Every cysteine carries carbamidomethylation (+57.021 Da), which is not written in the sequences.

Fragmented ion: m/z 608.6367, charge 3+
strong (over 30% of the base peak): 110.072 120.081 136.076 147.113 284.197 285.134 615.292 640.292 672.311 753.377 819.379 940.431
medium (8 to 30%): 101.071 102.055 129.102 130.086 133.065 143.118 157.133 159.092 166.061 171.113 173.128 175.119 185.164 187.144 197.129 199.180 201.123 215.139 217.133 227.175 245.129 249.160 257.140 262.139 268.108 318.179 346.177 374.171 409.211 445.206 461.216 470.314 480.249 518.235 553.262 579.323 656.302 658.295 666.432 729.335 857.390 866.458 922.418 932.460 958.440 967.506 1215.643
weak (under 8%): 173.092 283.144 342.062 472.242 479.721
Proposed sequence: FHPFEAQTLISGSFDK
Match confidence: very strong
Monoisotopic mass: 1822.8890 Da | Mass error: -0.4 ppm | Cleavages seen: 11 of 15 | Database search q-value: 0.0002 | Measured neutral mass: 1822.888 Da | Residues whose order the peaks leave open: F1-H2, P3-E5, G12-S13
Annotated peaks:
101.071 → imm Q
102.055 → imm E
110.072 → imm H
120.081 → imm F
129.102 → y1-H2O
130.086 → y1-NH3
147.113 → y1
173.128 → int IS-CO
187.144 → int TL-CO
197.129 → int TL-H2O
199.180 → int LI-CO
201.123 → int IS
215.139 → int TL
217.133 → int PF-CO
227.175 → int LI
245.129 → int PF
257.140 → a2
262.139 → y2
285.134 → b2
374.171 → int PFE
409.211 → y3
445.206 → int PFEA
479.721 → b8^2
553.262 → y5
640.292 → y6
658.295 → b5
729.335 → b6
753.377 → y7
857.390 → b7
866.458 → y8
940.431 → b8-H2O
958.440 → b8
967.506 → y9

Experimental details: Organism of origin: Danio rerio. Sample details: material: larval heads. The peptides result from digestion with trypsin. The mass spectrometer was Q Exactive. The peak lists were processed by MaxQuant, which moves fragments of known charge to their 1+ m/z.